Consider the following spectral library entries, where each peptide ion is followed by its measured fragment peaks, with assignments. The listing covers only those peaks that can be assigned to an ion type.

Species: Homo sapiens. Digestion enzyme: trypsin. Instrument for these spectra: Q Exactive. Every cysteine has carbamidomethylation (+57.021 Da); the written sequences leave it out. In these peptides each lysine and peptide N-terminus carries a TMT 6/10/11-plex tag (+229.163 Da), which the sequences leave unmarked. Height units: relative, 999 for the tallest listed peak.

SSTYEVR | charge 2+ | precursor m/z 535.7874
112.09 119 imm R-17
136.08 520 imm Y
157.11 37 y1-18
158.09 325 y1-17
171.08 74 int ST-18
175.12 999 y1
189.09 26 int ST
230.17 758 cleaved tag
237.12 70 int TY-28
257.16 210 y2-17
265.12 91 int TY
274.19 905 y2
289.21 123 a1
293.11 134 int YE
317.20 217 b1
334.14 65 int STY-18
352.15 26 int STY
376.24 74 a2
386.22 27 b2-18
394.16 40 int TYE
403.23 38 y3
404.23 196 b2
477.29 171 a3
481.19 41 int STYE
487.27 172 b3-18
505.28 678 b3
549.27 36 y4-17
566.29 47 y4
640.35 355 a4
650.33 92 b4-18
667.34 46 y5
668.34 492 b4
754.37 101 y6
769.39 252 a5
779.37 29 b5-18
797.39 518 b5
Conf.: high